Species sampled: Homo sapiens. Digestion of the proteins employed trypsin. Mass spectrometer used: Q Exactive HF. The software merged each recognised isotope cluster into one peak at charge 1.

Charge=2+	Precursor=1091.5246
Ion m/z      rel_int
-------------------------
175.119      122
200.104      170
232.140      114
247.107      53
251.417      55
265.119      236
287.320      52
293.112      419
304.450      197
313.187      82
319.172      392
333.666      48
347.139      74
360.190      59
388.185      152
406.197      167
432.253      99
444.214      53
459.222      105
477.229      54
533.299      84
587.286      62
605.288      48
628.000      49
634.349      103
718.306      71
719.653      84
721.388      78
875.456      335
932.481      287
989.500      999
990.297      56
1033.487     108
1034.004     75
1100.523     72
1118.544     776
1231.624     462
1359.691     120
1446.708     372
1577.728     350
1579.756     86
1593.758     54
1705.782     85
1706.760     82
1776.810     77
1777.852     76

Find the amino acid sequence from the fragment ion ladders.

The precursor ion (m/z 1091.5246, charge 2+) has a neutral mass of 2181.035 Da.

y series | from C-terminus | start H2O + H+ (19.018):
y1 175.119: +156.101 = R
y2 232.140: +57.021 = G
y3 319.172: +87.032 = S
y4 432.253: +113.081 = L/I
y5 533.299: +101.046 = T
y6 634.349: +101.050 = T
y7 721.388: +87.039 = S
y9 875.456: +154.068 = tentatively G + P, order unknown
y10 932.481: +57.025 = G
y11 989.500: +57.019 = G
y12 1118.544: +129.044 = E
y13 1231.624: +113.080 = L/I
y14 1359.691: +128.067 = Q
y15 1446.708: +87.017 = S
Difference between MH+ and the last y ion: 735.33 = an open gap

b ladder, starting at 1.007 for a proton, read from the N-terminus:
b2 293.112: +292.105 = tentatively E + Y, order unknown
b3 406.197: +113.085 = L/I
b4 477.229: +71.032 = A
b5 605.288: +128.059 = Q

b 605.288 plus y 1446.708 differs from the neutral mass plus two protons by 131.05 = M

Result: [gap 292.105]LAQMSQLEGG[gap 154.068]STTLSGR, incomplete where a mass is shown. Read L as L or I.

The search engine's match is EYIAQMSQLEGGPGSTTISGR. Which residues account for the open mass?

EY weighs 292.106, for the gap of 292.105.
PG weighs 154.074, for the gap of 154.068.
The peptide's calculated mass is 2181.037 Da.

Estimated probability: 99%
Assigned peaks: 175.119: y1 +R, 232.140: y2 +G, 319.172: y3 +S, 432.253: y4 +I, 533.299: y5 +T, 634.349: y6 +T, 721.388: y7 +S, 875.456: y9 +PG, 932.481: y10 +G, 989.500: y11 +G, 1118.544: y12 +E, 1231.624: y13 +L, 1359.691: y14 +Q, 1446.708: y15 +S, 1577.728: y16 +M, 293.112: b2 +EY, 406.197: b3 +I, 477.229: b4 +A, 605.288: b5 +Q, 1100.523: y12-H2O, 388.185: b3-H2O, 459.222: b4-H2O, 587.286: b5-H2O, 265.119: a2, 200.104: int. AQ, 313.187: int. IAQ, 347.139: int. QMS